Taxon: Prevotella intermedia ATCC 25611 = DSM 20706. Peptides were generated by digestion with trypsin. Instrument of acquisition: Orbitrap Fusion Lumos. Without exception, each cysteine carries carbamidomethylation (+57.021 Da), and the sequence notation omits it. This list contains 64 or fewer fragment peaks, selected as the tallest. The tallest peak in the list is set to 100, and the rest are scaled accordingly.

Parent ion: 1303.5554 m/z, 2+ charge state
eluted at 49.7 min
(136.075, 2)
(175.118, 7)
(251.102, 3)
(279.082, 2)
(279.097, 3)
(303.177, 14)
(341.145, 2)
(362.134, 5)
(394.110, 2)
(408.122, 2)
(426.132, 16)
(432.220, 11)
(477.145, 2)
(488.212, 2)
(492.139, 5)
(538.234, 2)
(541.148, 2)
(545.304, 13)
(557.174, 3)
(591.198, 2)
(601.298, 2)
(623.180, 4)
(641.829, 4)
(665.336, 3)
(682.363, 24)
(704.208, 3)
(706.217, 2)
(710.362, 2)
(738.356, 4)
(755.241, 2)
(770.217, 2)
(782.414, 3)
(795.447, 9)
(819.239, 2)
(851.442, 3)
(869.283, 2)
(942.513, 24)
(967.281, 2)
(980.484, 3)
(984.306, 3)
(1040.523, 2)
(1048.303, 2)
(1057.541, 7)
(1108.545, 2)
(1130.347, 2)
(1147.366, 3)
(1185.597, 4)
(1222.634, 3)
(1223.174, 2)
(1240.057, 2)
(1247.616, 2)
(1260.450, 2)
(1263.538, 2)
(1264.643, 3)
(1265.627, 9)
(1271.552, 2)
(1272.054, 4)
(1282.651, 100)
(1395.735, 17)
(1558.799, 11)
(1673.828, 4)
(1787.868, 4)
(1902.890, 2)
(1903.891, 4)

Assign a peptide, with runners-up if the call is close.
DYM(ox)MM(ox)DNDYLPQDFLHLEQR (confidence 95%)

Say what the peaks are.
136.075  imm Y
175.118  y1
251.102  a2
279.082  M(ox)M internal
279.097  b2
303.177  y2
341.145  PQD internal
362.134  b3-64
394.110  MM(ox)D internal
408.122  b3-18
426.132  b3
432.220  y3
488.212  PQDF internal
492.139  M(ox)DND internal
541.148  M(ox)MM(ox)D internal
545.304  y4
557.174  b4
601.298  PQDFL internal
641.829  y10^2+
665.336  y5-17
682.363  y5
704.208  b5
738.356  PQDFLH internal
755.241  b6-64
795.447  y6
819.239  b6
869.283  b7-64
942.513  y7
984.306  b8-64
1040.523  y8-17
1048.303  b8
1057.541  y8
1147.366  b9-64
1185.597  y9
1260.450  b10-64
1264.643  y10-18
1265.627  y10-17
1271.552  precursor-64^2+
1272.054  precursor-64^2+ iso1
1282.651  y10
1395.735  y11
1558.799  y12
1673.828  y13
1787.868  y14
1902.890  y15
1903.891  y15 iso1